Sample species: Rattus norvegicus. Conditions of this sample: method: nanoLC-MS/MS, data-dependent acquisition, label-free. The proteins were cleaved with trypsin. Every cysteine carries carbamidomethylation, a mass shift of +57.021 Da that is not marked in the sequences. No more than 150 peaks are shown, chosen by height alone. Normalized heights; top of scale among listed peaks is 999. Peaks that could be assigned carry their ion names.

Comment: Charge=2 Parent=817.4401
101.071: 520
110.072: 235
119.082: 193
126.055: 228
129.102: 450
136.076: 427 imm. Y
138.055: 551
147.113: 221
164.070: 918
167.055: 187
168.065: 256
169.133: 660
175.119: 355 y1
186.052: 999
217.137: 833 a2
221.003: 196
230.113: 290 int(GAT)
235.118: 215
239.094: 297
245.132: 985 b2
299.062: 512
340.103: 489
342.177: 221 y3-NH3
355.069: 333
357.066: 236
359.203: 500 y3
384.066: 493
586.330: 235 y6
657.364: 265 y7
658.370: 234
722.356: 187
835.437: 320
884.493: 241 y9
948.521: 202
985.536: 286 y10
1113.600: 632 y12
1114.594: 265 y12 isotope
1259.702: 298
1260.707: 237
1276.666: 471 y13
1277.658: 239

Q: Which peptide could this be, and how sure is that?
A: LMIYGATNLAAGVPSR
P(correct): 99%